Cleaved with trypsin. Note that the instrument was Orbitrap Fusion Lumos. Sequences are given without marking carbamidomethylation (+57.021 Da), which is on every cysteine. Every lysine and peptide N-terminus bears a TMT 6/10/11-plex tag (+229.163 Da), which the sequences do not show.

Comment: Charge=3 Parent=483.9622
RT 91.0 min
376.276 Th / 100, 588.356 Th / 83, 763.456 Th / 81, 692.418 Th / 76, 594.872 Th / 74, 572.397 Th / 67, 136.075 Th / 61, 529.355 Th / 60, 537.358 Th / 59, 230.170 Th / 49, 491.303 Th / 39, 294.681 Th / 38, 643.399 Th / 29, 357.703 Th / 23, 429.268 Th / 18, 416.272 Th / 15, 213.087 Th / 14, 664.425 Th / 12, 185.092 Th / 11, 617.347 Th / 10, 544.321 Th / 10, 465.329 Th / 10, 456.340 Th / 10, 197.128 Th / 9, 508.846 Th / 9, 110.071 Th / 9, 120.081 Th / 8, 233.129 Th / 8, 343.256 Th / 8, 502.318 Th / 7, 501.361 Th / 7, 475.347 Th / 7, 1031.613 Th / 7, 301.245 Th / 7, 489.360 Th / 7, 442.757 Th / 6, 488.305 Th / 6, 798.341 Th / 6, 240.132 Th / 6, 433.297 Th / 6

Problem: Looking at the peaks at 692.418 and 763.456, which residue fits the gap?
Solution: The difference is 71.038, which corresponds to alanine (A), residue mass 71.037.

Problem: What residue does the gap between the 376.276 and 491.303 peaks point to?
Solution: Delta = 115.027; match: aspartate (D) (residue mass 115.027).

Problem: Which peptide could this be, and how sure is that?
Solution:
1) VSIYAVPDK, probability 99%

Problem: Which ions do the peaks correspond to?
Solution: 376.276 [y1+]; 491.303 [y2+]; 588.356 [y3+]; 294.681 [y3++]; 416.272 [b2+]; 529.355 [b3+]; 692.418 [b4+]; 763.456 [b5+]; 301.245 [a1+]; 501.361 [a3+]; 664.425 [a4+]; 185.092 [int(PD-CO)]; 197.128 [int(VP)]; 213.087 [int(PD)]; 136.075 [immonium Y]; 230.170 [intact tag]